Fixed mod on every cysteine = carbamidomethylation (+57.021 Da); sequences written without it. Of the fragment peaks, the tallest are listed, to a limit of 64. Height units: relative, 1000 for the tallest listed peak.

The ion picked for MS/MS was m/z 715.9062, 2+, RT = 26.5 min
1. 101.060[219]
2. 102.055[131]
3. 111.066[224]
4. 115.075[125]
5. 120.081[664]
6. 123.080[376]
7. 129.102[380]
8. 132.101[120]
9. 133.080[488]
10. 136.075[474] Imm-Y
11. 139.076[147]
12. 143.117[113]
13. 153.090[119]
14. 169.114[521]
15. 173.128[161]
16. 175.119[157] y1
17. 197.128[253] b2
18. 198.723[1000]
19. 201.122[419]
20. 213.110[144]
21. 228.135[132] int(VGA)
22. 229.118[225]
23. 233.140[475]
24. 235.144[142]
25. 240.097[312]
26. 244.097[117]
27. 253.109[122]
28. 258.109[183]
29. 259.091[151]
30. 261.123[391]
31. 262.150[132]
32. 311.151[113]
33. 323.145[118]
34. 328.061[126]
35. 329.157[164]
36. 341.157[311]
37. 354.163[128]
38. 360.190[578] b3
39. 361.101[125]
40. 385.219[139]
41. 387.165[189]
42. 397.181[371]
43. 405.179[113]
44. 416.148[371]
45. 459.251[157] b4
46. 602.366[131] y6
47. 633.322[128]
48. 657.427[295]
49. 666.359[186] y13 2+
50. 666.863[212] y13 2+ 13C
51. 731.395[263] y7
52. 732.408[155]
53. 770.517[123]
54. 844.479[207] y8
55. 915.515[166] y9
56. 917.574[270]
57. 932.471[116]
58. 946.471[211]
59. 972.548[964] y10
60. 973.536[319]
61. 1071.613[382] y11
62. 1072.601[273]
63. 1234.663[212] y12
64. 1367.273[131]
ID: VPYVGALQ(deam)GGLTVR (near certain, 99%)
Modified residues: deamidation on Q8; Monoisotopic mass: 1429.7929 Da; Matched intensity: 27%; From protein: Galectin-4 (Lgals4, Q8K419); Observed mass: 1429.798 Da; Order not fixed by the main ion series: G9-V13

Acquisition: Source species: Mus musculus. Digestion enzyme: trypsin. Instrument of acquisition: Q Exactive HF.